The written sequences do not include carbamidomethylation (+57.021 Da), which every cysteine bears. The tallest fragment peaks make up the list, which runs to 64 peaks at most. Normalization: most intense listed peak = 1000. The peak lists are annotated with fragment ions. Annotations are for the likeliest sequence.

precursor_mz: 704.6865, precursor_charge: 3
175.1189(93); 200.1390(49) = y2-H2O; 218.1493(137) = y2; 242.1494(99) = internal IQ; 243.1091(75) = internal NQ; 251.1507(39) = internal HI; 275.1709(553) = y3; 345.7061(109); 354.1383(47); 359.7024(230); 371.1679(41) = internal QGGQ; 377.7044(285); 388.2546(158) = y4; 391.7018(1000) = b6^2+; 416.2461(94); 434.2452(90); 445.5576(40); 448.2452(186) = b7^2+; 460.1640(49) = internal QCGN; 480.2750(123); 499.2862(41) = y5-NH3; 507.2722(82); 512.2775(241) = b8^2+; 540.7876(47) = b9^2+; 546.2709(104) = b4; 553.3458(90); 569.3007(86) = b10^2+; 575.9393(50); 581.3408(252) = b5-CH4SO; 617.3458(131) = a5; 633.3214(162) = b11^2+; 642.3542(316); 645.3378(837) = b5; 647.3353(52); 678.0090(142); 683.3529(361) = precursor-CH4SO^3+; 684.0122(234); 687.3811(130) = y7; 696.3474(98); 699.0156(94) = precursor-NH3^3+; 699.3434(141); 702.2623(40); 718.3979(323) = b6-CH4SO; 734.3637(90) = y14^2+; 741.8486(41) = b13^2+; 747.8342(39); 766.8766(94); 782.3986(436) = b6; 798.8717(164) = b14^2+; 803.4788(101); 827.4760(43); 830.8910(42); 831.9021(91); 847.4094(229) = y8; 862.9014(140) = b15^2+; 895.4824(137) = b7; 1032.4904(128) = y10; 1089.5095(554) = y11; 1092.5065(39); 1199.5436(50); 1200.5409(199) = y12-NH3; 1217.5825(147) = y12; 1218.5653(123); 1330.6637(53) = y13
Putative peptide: M(ox)REIVHIQGGQCGNQIGAK (prob. 50%) / M(ox)RELVHIQGGQCGNQIGAK (prob. 50%)
I/L variants: identical fragment masses.
Neutral mass: 2111.038 Da

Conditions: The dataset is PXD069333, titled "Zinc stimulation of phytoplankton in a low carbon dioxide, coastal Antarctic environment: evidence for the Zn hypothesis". Sample conditions: organism: marine phytoplankton community (marine metagenome); material: seawater particulate biomass on GFF filter; setting: coastal Antarctic surface ocean, shipboard incubation; treatment: unamended control. enzyme=trypsin. The mass spectrometer was Orbitrap Fusion.